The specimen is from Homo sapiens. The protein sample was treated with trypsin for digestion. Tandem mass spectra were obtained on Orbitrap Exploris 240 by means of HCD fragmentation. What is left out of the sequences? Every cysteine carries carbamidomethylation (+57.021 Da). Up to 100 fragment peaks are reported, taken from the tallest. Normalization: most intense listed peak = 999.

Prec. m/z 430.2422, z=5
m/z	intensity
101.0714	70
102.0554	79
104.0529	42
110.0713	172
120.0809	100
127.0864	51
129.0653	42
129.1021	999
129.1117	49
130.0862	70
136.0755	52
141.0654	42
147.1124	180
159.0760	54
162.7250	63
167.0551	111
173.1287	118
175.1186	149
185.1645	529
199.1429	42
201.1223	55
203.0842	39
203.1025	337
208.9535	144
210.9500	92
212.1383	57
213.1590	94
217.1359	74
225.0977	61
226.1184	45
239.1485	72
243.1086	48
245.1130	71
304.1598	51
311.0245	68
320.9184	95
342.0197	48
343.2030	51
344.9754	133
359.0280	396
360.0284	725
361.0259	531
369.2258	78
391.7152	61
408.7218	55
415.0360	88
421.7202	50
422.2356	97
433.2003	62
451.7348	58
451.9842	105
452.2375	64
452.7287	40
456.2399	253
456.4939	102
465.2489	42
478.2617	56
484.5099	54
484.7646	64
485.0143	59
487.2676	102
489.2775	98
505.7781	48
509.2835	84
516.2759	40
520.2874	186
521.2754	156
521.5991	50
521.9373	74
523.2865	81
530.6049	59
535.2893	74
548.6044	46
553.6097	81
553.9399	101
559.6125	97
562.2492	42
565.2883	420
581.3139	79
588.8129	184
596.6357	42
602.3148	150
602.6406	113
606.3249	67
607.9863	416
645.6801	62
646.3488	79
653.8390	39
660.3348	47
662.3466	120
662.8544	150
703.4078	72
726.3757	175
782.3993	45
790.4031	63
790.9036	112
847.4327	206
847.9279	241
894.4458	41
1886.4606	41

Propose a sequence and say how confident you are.
- LVIKNQQFHKEREQPPR 99%

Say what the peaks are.
185.16: a2, 565.29: y13(3+), 607.99: y14(3+), 456.24: y7(2+), 847.93: y13(2+) 13C, 847.43: y13(2+), 520.29: y8(2+), 588.81: y9(2+), 726.38: y11(2+), 110.07: immonium H, 662.85: y10(2+) 13C, 175.12: y1, 662.35: y10(2+), 790.90: y12(2+) 13C, 120.08: immonium F, 213.16: b2, 102.06: immonium E, 369.23: y3, 101.07: immonium Q, 790.40: y12(2+), 645.68: y15(3+), 391.72: y6(2+), 129.11: immonium R, 894.45: y7-NH3, 653.84: y10-NH3(2+)

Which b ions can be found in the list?
b2.